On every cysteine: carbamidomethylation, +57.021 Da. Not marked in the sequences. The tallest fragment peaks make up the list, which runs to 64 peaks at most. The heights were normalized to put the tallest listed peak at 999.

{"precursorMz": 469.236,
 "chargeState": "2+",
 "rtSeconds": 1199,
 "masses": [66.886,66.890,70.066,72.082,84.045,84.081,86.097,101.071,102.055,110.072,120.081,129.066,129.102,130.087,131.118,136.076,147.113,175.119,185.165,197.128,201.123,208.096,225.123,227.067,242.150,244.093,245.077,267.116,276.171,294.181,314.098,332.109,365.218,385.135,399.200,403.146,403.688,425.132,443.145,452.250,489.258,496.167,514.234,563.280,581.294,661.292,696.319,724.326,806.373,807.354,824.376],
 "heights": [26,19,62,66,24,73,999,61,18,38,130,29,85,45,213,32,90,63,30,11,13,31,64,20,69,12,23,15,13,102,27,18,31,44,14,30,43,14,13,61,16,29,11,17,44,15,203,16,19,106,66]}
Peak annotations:
mz,ion
147.113,y1+
294.181,y2+
365.218,y3+
452.250,y4+
581.294,y5+
696.319,y6+
824.376,y7+
242.150,b2+
129.102,y1-H2O+
130.087,y1-NH3+
276.171,y2-H2O+
563.280,y5-H2O+
806.373,y7-H2O+
807.354,y7-NH3+
403.688,y7-H2O++
225.123,b2-NH3+
227.067,int DE-H2O
244.093,int QD
245.077,int DE
314.098,int DES-H2O
332.109,int DES
403.146,int DESA
84.045,imm(E-H2O)
84.081,imm(K-NH3)
86.097,imm(L/I)
101.071,imm(Q)
102.055,imm(E)
120.081,imm(F)
First choice: LQDESAFK
Conf.: very high
Modifications: none | Calculated monoisotopic mass: 936.4553 Da | Share of listed intensity explained: 75%

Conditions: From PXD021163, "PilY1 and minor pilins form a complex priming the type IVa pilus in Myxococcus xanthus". The sample is from Myxococcus xanthus DK 1622. Experimental condition: strain: DK1622 derivative. The sample was digested using trypsin. Instrument: Q Exactive.